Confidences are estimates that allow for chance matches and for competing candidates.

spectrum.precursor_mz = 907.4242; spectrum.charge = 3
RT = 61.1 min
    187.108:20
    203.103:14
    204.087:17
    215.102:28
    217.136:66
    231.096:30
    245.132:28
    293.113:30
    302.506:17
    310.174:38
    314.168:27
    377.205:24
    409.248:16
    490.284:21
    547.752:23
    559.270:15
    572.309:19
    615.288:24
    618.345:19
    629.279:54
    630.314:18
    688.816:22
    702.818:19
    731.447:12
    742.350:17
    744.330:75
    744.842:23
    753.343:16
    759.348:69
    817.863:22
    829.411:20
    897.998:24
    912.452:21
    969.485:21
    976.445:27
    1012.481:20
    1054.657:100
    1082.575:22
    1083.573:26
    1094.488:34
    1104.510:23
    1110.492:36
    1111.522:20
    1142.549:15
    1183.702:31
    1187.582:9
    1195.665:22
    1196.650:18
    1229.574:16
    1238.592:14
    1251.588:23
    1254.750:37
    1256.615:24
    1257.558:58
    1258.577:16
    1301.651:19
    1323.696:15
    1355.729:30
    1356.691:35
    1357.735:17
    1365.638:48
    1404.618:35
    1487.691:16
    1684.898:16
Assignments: 217.136: a2 | 1365.638: y10 | 310.174: y2 | 245.132: b2 | 976.445: y7 | 1256.615: b12 | 1104.510: y8 | 1251.588: y9 | 912.452: b9 | 829.411: y6 | 572.309: y4 | 742.350: b7 | 409.248: y3 | 1229.574: y21-18^2 | 1142.549: b11 | 1238.592: y21^2 | 1187.582: y9-64
Best hit: MLTASTHLGTENVNFQM(+15.99)EQYVYK, very high, 99%
Calculated monoisotopic mass: 2719.2622 Da; Bonds covered: 13 of 22; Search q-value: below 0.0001; Organism: Nasonia vitripennis; Stretches of unproven order: M1-L2, T3-H7, L8-G9, T10-E11, E18-Q19, Y22-K23
Apparently also in the isolation window: KAEETAEPIIIQITEK, 2+, precursor 907.00. Ions: 377.205: y3 | 559.270: b5 | 618.345: y5 | 630.314: b6 | 969.485: b9 | 1054.657: y9 | 1082.575: b10 | 1183.702: y10 | 1195.665: b11 | 1684.898: y15

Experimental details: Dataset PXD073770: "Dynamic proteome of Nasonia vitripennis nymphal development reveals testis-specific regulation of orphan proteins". The sample is from Nasonia vitripennis. The protein sample was treated with trypsin for digestion. Spectra were acquired on Q Exactive HF.